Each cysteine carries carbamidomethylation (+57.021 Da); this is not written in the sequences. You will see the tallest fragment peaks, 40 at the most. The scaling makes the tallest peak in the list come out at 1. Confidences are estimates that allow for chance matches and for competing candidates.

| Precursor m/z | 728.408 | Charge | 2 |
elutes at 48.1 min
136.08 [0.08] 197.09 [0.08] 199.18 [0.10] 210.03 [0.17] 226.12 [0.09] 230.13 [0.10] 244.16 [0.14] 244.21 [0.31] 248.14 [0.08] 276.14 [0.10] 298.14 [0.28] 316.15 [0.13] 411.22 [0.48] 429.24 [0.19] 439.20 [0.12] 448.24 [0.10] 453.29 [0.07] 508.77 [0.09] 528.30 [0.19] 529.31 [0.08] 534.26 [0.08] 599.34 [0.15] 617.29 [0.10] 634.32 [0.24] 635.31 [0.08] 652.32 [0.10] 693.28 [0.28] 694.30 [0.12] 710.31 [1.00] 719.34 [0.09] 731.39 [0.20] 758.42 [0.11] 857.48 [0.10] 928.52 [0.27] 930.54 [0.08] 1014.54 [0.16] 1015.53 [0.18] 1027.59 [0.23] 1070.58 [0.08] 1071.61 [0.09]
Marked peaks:
m/z 244.16: y2 +PK
m/z 758.42: y8
m/z 857.48: y9 +V
m/z 928.52: y10 +A
m/z 1027.59: y11 +V
m/z 316.15: b3 +(ac)-ATT
m/z 429.24: b4 +L
m/z 528.30: b5 +V
m/z 599.34: b6 +A
m/z 197.09: b2-18
m/z 298.14: b3-18
m/z 411.22: b4-18
Possible peptides: {"(ac)-ATTLVAVGGKGTNPK": 0.90}
Share of listed intensity explained: 35%
Cleavages seen: 6 of 14
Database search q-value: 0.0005
Protein: RRM domain-containing protein (CHLRE_06g288750v5, A0A2K3DQ96)
Taxon: Chlamydomonas reinhardtii
Order not shown by the fragments: A1-T3, G8-N13, P14-K15

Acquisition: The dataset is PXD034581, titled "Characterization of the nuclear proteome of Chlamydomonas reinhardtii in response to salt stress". The biological material was derived from Chlamydomonas reinhardtii. Experimental condition: strain: CC-503 cw92 mt+; material: cells; extract: nuclear proteins; medium: TAP medium; time: 24 h. Protease for the digest: trypsin. Acquisition was done on maXis.